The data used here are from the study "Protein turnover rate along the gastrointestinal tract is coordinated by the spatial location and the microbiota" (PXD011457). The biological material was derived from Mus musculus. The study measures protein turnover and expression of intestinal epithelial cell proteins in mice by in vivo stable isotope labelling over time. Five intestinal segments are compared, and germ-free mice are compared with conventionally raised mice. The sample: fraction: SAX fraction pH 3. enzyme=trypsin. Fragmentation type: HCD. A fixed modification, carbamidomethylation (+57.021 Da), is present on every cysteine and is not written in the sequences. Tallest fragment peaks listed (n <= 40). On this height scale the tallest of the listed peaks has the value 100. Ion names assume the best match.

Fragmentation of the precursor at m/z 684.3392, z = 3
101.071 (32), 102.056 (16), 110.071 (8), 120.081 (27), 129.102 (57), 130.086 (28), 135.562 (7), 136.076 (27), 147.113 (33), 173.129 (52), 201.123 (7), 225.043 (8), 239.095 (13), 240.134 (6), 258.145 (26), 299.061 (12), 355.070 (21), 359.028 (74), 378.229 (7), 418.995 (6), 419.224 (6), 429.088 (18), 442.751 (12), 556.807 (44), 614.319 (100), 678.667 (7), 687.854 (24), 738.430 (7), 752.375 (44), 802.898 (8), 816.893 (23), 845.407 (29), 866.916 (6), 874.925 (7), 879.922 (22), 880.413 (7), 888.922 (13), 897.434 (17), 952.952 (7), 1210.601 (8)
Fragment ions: 101.071 (immonium Q); 102.056 (immonium E); 120.081 (b2-NH3++); 129.102 (y1-H2O); 130.086 (y1-NH3); 147.113 (y1); 258.145 (y2-NH3); 378.229 (b6++); 419.224 (y4); 442.751 (b7++); 556.807 (b9++); 614.319 (b10++); 678.667 (parent-NH3+++); 687.854 (b11++); 738.430 (b6-NH3); 752.375 (b12++); 816.893 (b13++); 845.407 (b14++); 879.922 (b15-H2O++); 880.413 (b15-NH3++); 888.922 (b15++); 952.952 (b16++); 1210.601 (b10-NH3)
ID: VRTRLEELDDFEEGSQK [99%]
PTMs: none; Molecular formula: C86H139N25O33; Intensity explained: 66%; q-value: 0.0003; Organism: Mus musculus; Precursor neutral mass: 2049.996 Da